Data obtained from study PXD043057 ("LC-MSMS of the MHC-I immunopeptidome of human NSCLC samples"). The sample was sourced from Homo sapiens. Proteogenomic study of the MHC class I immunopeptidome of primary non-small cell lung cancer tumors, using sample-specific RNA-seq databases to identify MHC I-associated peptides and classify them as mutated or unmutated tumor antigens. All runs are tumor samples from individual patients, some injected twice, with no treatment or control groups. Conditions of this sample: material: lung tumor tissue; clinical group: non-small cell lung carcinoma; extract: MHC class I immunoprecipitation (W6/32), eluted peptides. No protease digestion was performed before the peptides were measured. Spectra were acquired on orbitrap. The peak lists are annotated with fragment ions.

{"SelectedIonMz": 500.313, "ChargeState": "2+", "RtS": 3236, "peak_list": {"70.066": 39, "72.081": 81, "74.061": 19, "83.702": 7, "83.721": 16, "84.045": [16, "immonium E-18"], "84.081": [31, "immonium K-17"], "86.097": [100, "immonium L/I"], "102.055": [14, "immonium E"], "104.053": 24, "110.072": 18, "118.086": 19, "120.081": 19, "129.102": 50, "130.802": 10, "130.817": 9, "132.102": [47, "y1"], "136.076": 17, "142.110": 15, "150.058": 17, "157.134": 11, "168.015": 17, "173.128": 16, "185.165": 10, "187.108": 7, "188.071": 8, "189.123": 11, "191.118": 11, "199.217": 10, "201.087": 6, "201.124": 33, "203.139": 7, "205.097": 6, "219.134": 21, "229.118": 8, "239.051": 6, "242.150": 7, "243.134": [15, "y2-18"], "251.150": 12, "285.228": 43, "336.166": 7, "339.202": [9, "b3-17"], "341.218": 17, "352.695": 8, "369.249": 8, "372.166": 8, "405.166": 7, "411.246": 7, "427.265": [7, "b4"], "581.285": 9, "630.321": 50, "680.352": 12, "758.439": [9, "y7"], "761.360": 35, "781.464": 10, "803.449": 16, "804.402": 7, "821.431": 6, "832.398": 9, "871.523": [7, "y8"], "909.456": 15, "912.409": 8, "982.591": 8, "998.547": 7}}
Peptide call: KLNAKLAEL, medium, 75%; or KLQGQLLSI, very low, 20%
The evidence is split between these peptides.
Measured neutral mass: 998.611 Da